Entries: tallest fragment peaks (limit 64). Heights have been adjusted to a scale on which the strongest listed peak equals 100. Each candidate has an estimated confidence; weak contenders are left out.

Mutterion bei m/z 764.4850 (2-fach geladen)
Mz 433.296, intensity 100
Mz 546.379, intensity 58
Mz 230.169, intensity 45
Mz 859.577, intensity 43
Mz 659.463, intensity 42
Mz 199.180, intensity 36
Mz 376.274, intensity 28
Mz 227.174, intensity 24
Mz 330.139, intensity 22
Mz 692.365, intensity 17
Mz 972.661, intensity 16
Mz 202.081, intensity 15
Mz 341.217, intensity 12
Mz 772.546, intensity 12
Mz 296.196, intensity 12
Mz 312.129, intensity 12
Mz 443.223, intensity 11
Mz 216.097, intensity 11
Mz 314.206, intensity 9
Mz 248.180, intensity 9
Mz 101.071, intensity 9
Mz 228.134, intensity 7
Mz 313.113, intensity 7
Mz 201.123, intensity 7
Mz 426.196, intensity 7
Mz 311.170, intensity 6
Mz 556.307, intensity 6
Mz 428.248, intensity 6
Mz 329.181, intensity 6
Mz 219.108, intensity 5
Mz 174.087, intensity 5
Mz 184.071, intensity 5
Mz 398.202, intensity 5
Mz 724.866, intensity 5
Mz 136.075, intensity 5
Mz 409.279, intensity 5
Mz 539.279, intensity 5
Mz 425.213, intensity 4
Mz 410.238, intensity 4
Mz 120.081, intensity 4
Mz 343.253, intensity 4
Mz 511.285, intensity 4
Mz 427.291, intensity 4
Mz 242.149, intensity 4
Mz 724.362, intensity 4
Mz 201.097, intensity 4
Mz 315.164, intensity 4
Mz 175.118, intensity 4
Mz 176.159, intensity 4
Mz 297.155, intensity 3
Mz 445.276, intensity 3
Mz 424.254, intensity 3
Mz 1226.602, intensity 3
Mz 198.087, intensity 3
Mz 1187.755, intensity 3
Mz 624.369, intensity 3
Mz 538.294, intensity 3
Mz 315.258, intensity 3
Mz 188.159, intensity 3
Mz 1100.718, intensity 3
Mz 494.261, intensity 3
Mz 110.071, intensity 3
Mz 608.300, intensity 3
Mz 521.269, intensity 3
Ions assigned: 376.274 -> y1 +K(tmt), 433.296 -> y2 +G, 546.379 -> y3 +I, 659.463 -> y4 +L, 772.546 -> y5 +L, 859.577 -> y6 +S, 972.661 -> y7 +I, 1100.718 -> y8 +Q, 1187.755 -> y9 +S, 227.174 -> b2 +LI, 341.217 -> b3 +N, 428.248 -> b4 +S, 556.307 -> b5 +Q, 410.238 -> b4-H2O, 538.294 -> b5-H2O, 539.279 -> b5-NH3, 199.180 -> a2, 174.087 -> internal-NS-CO, 184.071 -> internal-NS-H2O, 198.087 -> internal-SQ-H2O, 201.123 -> internal-IS, 202.081 -> internal-NS, 216.097 -> internal-SQ, 228.134 -> internal-IN, 242.149 -> internal-QI, 296.196 -> internal-ISL-H2O, 297.155 -> internal-INS-H2O, 311.170 -> internal-SQI-H2O, 312.129 -> internal-NSQ-H2O, 314.206 -> internal-ISL, 315.164 -> internal-INS, 329.181 -> internal-SQI, 330.139 -> internal-NSQ, 427.291 -> internal-ISLL, 443.223 -> internal-INSQ, 101.071 -> immonium Q, 230.169 -> intact tag
Peptide: LINSQISLLIGK(tmt) [99%]
PTMs: a TMT 6/10/11-plex tag on K12; Formula: C67[13C]4H127N16[15N]O19; Calculated monoisotopic mass: 1526.9599 Da; Precursor error: -2.9 ppm; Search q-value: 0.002; Protein's organism: Mus musculus; Neutral mass: 1526.955 Da; Order not fixed by the main ion series: none

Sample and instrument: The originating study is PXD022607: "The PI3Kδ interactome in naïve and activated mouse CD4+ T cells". The sample was prepared from Mus musculus. Conditions of this sample: material: CD4+ T cell blasts; extract: streptavidin affinity purification; mixed: p110δ-AviTag vs control pull-down, unstimulated vs TCR-stimulated. Digested with trypsin. Mass spectrometer: Q Exactive Plus. Fragmentation method: HCD.